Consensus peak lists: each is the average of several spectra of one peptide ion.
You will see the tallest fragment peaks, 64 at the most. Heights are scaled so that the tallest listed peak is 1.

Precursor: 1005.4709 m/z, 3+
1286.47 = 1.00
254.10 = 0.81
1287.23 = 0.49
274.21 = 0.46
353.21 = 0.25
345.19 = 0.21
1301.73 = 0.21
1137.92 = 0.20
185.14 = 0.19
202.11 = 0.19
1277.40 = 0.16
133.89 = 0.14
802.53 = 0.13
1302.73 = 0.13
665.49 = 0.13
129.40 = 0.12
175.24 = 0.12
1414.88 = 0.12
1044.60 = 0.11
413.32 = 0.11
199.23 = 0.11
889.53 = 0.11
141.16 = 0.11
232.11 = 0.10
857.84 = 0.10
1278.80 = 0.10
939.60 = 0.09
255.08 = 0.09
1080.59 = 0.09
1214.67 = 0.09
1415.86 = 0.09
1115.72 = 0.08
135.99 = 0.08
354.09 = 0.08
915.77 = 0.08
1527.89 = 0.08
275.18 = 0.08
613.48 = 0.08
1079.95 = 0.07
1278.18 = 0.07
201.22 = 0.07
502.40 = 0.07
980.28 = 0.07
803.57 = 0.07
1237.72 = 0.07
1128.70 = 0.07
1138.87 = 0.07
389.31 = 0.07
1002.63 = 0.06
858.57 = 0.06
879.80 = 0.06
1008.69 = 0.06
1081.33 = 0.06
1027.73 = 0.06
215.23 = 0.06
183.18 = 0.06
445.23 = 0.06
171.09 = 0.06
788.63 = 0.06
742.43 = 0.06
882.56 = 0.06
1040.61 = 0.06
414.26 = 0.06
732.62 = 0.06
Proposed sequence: (ac)-AAC(cam)VPTVDAEEAC(cam)ALLSSSTHHYLDVR
Assignment confidence: 0.99
PTMs: acetylation on the N-terminus, carbamidomethylation on C3 and carbamidomethylation on C13
Elemental formula: C127H200N36O45S2
Bond coverage: 20 of 26
Matched peaks:
1286.47 = 1.00 = y23^2+
254.10 = 0.81 = ?
1287.23 = 0.49 = ?
274.21 = 0.46 = y2
353.21 = 0.25 = ?
345.19 = 0.21 = b3
1301.73 = 0.21 = y11
1137.92 = 0.20 = y20^2+
185.14 = 0.19 = b2
202.11 = 0.19 = ?
1277.40 = 0.16 = y23-H2O^2+
133.89 = 0.14 = ?
802.53 = 0.13 = y6
1302.73 = 0.13 = y11 iso1
665.49 = 0.13 = y5
129.40 = 0.12 = ?
175.24 = 0.12 = y1
1414.88 = 0.12 = y12
1044.60 = 0.11 = y18^2+
413.32 = 0.11 = ?
199.23 = 0.11 = ?
889.53 = 0.11 = ?
141.16 = 0.11 = ?
232.11 = 0.10 = ?
857.84 = 0.10 = b16^2+ or y23^3+
1278.80 = 0.10 = ?
939.60 = 0.09 = y7
255.08 = 0.09 = ?
1080.59 = 0.09 = ?
1214.67 = 0.09 = y10
1415.86 = 0.09 = ?
1115.72 = 0.08 = ?
135.99 = 0.08 = ?
354.09 = 0.08 = ?
915.77 = 0.08 = y16^2+
1527.89 = 0.08 = y13
275.18 = 0.08 = ?
613.48 = 0.08 = ?
1079.95 = 0.07 = ?
1278.18 = 0.07 = ?
201.22 = 0.07 = ?
502.40 = 0.07 = y4
980.28 = 0.07 = y17^2+
803.57 = 0.07 = y6 iso1
1237.72 = 0.07 = y22^2+
1128.70 = 0.07 = y20-H2O^2+
1138.87 = 0.07 = ?
389.31 = 0.07 = y3
1002.63 = 0.06 = ?
858.57 = 0.06 = ?
879.80 = 0.06 = ?
1008.69 = 0.06 = ?
1081.33 = 0.06 = ?
1027.73 = 0.06 = ?
215.23 = 0.06 = ?
183.18 = 0.06 = ?
445.23 = 0.06 = ?
171.09 = 0.06 = ?
788.63 = 0.06 = ?
742.43 = 0.06 = ?
882.56 = 0.06 = ?
1040.61 = 0.06 = y8
414.26 = 0.06 = ?
732.62 = 0.06 = ?

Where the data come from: organism=Zea mays. Fragmentation type: HCD. The fragment scans are low resolution (about ±0.5 m/z).